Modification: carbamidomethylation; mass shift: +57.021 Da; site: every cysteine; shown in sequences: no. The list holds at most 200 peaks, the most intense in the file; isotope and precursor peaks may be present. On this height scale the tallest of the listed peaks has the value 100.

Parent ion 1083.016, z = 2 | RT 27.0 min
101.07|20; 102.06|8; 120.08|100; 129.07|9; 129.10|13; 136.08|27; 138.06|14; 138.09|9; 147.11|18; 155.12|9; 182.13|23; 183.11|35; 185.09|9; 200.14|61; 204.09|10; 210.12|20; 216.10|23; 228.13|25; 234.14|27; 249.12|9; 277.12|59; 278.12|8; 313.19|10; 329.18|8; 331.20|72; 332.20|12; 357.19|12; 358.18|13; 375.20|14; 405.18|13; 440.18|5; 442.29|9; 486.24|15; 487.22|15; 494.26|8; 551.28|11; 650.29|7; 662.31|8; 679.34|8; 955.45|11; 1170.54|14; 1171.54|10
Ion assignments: Imm-F at 120.08 | y3 at 331.20 | a2 at 200.14 | internal FE at 277.12 | y2 at 234.14 | Imm-Y at 136.08 | b2 at 228.13 | internal SQ at 216.10 | a1 at 101.07 | b2-H2O at 210.12 | y1 at 147.11 | b4-NH3 at 487.22 | b4-H2O at 486.24 | b3 at 375.20 | y10 at 1170.54 | b3-NH3 at 358.18 | y1-H2O at 129.10 | internal QFE at 405.18 | y3 isotope at 332.20 | b3-H2O at 357.19 | y8 at 955.45 | y5 at 551.28 | y10 isotope at 1171.54 | y3-H2O at 313.19 | internal FE-CO at 249.12 | internal PS at 185.09 | Imm-E at 102.06 | internal SQI at 329.18 | internal FE isotope at 278.12 | y6 at 679.34 | y4 at 494.26 | y6-NH3 at 662.31 | b5-NH3 at 650.29 | internal FEY at 440.18
Potential peptides: {"QVFEYSQISQFEQGYPSK": "99%"}
PTMs: none
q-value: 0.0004
Precursor neutral mass: 2164.017 Da

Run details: The sample derives from Mus musculus. Sample conditions: material: plantaris tendon; genotype: scleraxis mutant; treatment: mechanical overload; time: 7 days overload; extract: 4 M guanidine-HCl soluble fraction. The digesting enzyme was trypsin. Acquisition instrument: Q Exactive.